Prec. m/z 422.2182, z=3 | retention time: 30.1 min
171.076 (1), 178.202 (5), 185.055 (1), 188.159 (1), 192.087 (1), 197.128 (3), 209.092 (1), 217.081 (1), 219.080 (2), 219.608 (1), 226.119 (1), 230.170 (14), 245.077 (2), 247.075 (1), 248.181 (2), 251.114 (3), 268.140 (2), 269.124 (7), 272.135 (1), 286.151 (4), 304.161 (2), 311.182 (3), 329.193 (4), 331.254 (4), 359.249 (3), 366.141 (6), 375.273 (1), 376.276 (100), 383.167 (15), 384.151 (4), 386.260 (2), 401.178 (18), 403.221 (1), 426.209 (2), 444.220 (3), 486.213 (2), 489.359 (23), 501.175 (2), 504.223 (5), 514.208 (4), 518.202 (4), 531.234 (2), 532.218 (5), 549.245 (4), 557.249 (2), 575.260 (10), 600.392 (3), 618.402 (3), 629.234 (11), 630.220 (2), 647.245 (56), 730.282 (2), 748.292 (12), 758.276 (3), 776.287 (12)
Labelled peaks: {"376.28": "y1 +K(+229.16)", "489.36": "y2 +L", "618.40": "y3 +E", "286.15": "b2 +ER", "401.18": "b3 +D", "532.22": "b4 +M", "647.25": "b5 +D", "776.29": "b6 +E", "359.25": "y1-17", "600.39": "y3-18", "268.14": "b2-18", "269.12": "b2-17", "383.17": "b3-18", "384.15": "b3-17", "192.09": "b3-18^2", "514.21": "b4-18", "629.23": "b5-18", "630.22": "b5-17", "758.28": "b6-18", "504.22": "a4", "748.29": "a6", "217.08": "internal DE-28", "219.08": "internal DM-28", "245.08": "internal DE", "247.08": "internal DM", "272.14": "internal RD", "518.20": "internal RDMD", "230.17": "whole tag"}
Candidates, best first:
* ERDMDELK(+229.16) (99%)
Modified residues: a TMT 6/10/11-plex tag on K8
Matched intensity: 81%
Bonds covered: 6 of 7
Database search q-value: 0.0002
Source protein: Sodium/potassium-transporting ATPase subunit alpha-1 (Atp1a1, Q8VDN2)
Residues: 29-36
Organism: Mus musculus
Observed mass: 1263.633 Da

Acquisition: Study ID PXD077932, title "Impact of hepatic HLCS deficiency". Sampled organism(s): Mus musculus. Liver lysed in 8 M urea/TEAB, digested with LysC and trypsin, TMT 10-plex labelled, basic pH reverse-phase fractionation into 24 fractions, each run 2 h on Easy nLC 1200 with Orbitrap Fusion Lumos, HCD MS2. Sample details: run type: fraction series; material: liver; genotype: Hlcs floxed; time: 24 h fasted; tmt mix: eGFP-injected control and iCre-injected Hlcs liver knockout; fraction: 18. Proteins were proteolysed with trypsin. Instrument = Orbitrap Fusion Lumos; fragmentation = HCD.